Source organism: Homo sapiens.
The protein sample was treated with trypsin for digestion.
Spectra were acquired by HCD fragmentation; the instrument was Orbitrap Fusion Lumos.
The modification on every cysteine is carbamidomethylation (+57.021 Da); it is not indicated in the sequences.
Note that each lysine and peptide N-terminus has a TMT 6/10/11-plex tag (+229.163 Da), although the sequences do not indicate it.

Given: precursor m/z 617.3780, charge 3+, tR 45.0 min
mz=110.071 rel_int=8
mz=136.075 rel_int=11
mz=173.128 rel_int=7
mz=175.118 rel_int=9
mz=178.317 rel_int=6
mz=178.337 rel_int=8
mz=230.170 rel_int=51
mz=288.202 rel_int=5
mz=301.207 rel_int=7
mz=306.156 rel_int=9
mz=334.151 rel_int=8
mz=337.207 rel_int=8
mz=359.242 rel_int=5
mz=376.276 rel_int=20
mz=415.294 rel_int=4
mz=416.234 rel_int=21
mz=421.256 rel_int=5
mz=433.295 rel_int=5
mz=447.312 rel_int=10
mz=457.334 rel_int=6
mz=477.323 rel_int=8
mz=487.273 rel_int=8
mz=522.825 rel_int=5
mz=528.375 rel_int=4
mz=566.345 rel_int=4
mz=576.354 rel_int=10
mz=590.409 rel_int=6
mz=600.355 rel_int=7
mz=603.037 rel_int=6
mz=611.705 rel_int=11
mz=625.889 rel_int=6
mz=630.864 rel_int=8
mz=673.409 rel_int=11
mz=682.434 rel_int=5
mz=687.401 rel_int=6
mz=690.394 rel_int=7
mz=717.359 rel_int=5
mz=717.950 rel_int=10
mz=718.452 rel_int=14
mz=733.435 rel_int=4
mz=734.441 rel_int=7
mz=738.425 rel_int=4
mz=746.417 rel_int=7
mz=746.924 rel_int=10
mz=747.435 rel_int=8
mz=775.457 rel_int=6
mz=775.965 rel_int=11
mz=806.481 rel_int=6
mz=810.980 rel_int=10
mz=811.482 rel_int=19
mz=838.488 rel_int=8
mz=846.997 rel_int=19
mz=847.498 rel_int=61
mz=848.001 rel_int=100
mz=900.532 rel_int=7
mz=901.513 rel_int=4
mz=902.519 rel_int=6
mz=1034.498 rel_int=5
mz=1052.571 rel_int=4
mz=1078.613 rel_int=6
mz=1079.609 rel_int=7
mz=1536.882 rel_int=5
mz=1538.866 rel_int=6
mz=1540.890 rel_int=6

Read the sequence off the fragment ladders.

The precursor is at m/z 617.3780, its charge is 3+, and its neutral mass is 1849.112 Da.

Beginning at water plus a proton (19.018), read the y ions from the C-terminus:
y1 376.276: +357.258 = K(+229.16)
y2 477.323: +101.047 = T
y3 590.409: +113.086 = L/I
y5 806.481: +216.072 = a gap (could be D + T, or E + S, in either order)
The whole peptide (MH+) lies 1043.64 above the last y ion, matching a gap that this step does not resolve

b series, read from the N-terminus, starting from a proton (1.007):
b1 301.207: +300.200 = A with the terminal +229.16
b2 416.234: +115.027 = D
b3 487.273: +71.039 = A
b4 600.355: +113.082 = L/I

Across the two ladders, b 600.355 to the complement of y 806.481: 444.29 = a gap (could be K(+229.16) + S, in either order)

Partial sequence: ADAL(444.29 Da)(216.072 Da)LTK. Read L as L or I.

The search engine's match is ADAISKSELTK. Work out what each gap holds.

SK(tmt) weighs 444.290, for the gap of 444.29.
SE weighs 216.075, for the gap of 216.072.
Its calculated mass is 1849.113 Da, and the precursor gives 1849.112.

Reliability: firm
What each peak is: 376.28 -> y(1), 477.32 -> y(2), 590.41 -> y(3), 806.48 -> y(5), 625.89 -> y(7)^2, 682.43 -> y(8)^2, 717.95 -> y(9)^2, 775.46 -> y(10)^2, 301.21 -> b(1), 416.23 -> b(2), 487.27 -> b(3), 600.36 -> b(4), 522.83 -> b(6)^2, 566.35 -> b(7)^2, 630.86 -> b(8)^2, 611.71 -> parent-17^3, 230.17 -> tag ion, 718.45 -> y(9)^2 isotope, 775.97 -> y(10)^2 isotope